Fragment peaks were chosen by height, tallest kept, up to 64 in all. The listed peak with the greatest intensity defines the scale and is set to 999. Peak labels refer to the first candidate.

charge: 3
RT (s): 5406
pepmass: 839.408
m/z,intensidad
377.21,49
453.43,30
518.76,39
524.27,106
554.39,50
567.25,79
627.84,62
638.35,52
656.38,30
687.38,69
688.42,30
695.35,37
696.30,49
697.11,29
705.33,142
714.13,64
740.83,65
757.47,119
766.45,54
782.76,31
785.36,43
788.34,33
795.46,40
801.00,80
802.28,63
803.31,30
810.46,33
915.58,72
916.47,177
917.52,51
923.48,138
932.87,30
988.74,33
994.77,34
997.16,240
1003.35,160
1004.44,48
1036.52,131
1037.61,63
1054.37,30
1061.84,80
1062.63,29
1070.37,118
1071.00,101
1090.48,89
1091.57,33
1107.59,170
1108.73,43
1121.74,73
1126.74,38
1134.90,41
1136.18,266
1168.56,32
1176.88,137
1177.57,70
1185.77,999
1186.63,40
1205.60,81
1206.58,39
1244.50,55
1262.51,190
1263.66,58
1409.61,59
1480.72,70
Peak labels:
y3 +MVK: 377.21
y4 +F: 524.27
y5 +Y: 687.38
y6 +D: 802.28
y7 +N: 916.47
y8 +S: 1003.35
y9 +S: 1090.48
y10 +D: 1205.60
y11 +G: 1262.51
y12 +F: 1409.61
y13 +A: 1480.72
y13 2+: 740.83
b5: 567.25
b7 +DQ: 810.46
b8 +L: 923.48
b9 +I: 1036.52
b9 2+: 518.76
b10 +A: 1107.59
b10 2+: 554.39
b11 2+ +F: 627.84
b12 2+ +G: 656.38
b14 2+ +DS: 757.47
b15 2+ +S: 801.00
b17 2+ +ND: 915.58
b18 2+ +Y: 997.16
b19 2+ +F: 1070.37
b20 2+ +M: 1136.18
b21 2+ +V: 1185.77
y6-NH3: 785.36
y11-H2O: 1244.50
y12-H2O 2+: 696.30
b19-H2O 2+ or b19-NH3 2+: 1061.84
b21-H2O 2+ or b21-NH3 2+: 1176.88
y5 isotope: 688.42
y6 isotope: 803.31
y7 isotope: 917.52
y8 isotope: 1004.44
b9 isotope: 1037.61
y9 isotope: 1091.57
b10 isotope: 1108.73
y10 isotope: 1206.58
y11 isotope: 1263.66
Peptide call: NNLKPDQLIAFGDSSNDYFMVK
Estimated confidence: 0.99
Other candidates: none close
Elemental formula: C112H170N28O36S
Calculated mass: 2515.2053 Da
Share of listed intensity explained: 81%
Bonds covered: 16 of 21
From protein: Uncharacterized protein (mhp173, Q601M9)
Precursor neutral mass: 2515.202 Da
Order taken from the database: N1-P5, D6-Q7

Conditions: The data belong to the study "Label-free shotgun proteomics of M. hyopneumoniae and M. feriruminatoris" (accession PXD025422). Organisms in this study: Mesomycoplasma hyopneumoniae 232 and Mycoplasma feriruminatoris. Sample conditions: strain: 232; material: cells; medium: Hayflick medium without glucose with 0.5% sodium pyruvate; time: 48 h growth. Enzyme: trypsin. MS instrument: LTQ Orbitrap Velos | fragmentation: CID. MS2 resolution: low (0.5 m/z tolerance).